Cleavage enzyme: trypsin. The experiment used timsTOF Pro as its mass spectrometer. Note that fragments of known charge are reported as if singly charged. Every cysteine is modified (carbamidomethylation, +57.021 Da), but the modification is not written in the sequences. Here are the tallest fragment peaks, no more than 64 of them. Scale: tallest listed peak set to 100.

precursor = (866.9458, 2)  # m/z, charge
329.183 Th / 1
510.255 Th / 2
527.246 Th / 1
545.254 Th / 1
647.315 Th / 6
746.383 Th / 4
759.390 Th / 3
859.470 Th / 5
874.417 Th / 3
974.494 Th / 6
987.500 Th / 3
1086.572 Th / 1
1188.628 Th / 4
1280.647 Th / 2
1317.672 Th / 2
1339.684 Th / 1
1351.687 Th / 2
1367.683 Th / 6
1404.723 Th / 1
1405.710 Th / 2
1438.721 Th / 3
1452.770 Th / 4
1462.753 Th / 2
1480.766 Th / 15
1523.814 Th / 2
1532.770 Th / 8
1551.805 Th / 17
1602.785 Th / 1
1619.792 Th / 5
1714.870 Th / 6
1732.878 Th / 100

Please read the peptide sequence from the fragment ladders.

The neutral mass of the precursor (m/z 866.9458, 2+) is 1731.877 Da.

The y series is read from the C-terminus and starts from water plus a proton (19.018):
y 510.255: +491.237 = unidentified residues
y 647.315: +137.060 = H
y 746.383: +99.068 = V
y 859.470: +113.087 = L/I
y 974.494: +115.024 = D
y 1188.628: +214.134 = a mass that would fit L/I + T
y 1317.672: +129.044 = E
y 1532.770: +215.098 = a mass that would fit N + T, or Q + S
y 1619.792: +87.022 = S
Final y -> MH+: 113.09 = L/I

In the b series, reading runs from the N-terminus and begins at a proton (1.007):
b 329.183: +328.176 = unidentified residues
b 545.254: +216.071 = a mass that would fit D + T, or E + S
b 759.390: +214.136 = a mass that would fit L/I + T
b 874.417: +115.027 = D
b 987.500: +113.083 = L/I
b 1086.572: +99.072 = V
b 1367.683: +281.111 = unidentified residues
b 1480.766: +113.083 = L/I
b 1551.805: +71.039 = A
Step from the final b ion to the whole peptide (MH+ - H2O): 163.07 = Y

Joining the ladders at b 329.183 and y 1532.770: 128.06 = a mass that would fit Q, or A + G
Joining the ladders at b 329.183 and y 1317.672: 87.04 = S
Joining the ladders at b 1367.683 and y 510.255: 144.05 = a mass that would fit G + S

Result: LS[gap 128.06]SE[gap 214.136]DLVH[gap 144.05]LAY, incomplete where a mass is shown. I and L are not distinguished.

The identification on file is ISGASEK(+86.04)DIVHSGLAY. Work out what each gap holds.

Gap 128.06 -> GA (128.059)
Gap 214.136 -> K(+86.04) (214.132)
Gap 144.05 -> SG (144.053)
Peptide mass: 1731.868 Da (calculated).

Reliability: 0.90
Annotation: y5 at 510.255; y6 at 647.315; y7 at 746.383; y8 at 859.470; y9 at 974.494; y10 at 1188.628; y11 at 1317.672; y14 at 1532.770; y15 at 1619.792; b4 at 329.183; b6 at 545.254; b7 at 759.390; b8 at 874.417; b9 at 987.500; b10 at 1086.572; b13 at 1367.683; b14 at 1480.766; b15 at 1551.805; b6-H2O at 527.246; b14-H2O at 1462.753; a13 at 1339.684; a14 at 1452.770; a15 at 1523.814; p at 1732.878